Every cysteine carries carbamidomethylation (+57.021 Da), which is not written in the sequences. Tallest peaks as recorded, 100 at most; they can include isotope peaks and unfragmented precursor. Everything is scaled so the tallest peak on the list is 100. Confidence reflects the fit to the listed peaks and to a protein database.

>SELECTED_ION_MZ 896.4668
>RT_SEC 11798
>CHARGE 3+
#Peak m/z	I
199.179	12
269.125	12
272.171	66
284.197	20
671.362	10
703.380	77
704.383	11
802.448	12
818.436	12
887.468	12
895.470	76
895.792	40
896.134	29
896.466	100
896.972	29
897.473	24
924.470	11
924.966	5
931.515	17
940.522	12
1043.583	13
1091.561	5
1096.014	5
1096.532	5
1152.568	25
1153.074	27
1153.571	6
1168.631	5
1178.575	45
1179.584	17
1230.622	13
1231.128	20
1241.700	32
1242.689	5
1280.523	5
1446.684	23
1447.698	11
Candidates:
#1 RCQILFLCSPGNPTGALVPMNTLK [fairly high]
Chemical formula: C117H195N33O33S3
Theoretical neutral mass: 2686.3757 Da
Mass error: +1.1 ppm
Explained intensity: 49%
Backbone bonds with an ion: 9 of 23
Protein's organism: Pseudomonas putida
Observed mass: 2686.379 Da
Assignments: 896.466 is prec+++, 703.380 is y6, 1178.575 is b9, 1241.700 is y12, 1446.684 is b12, 284.197 is int ALV, 1179.584 is b9 13C, 931.515 is b7, 1043.583 is y10, 269.125 is int PGN, 802.448 is y7, 818.436 is b6, 704.383 is y6 13C, 1447.698 is b12 13C, 671.362 is b5, 1091.561 is b8

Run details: The sample was taken from Pseudomonas putida KT2440. Conditions of this sample: strain: PaW85 (KT2440 isogenic); material: whole cells; genotype: rluA deletion; medium: M9 glucose + casamino acids; time: mid-log phase. For digestion, trypsin was used. Source instrument: LTQ Orbitrap XL.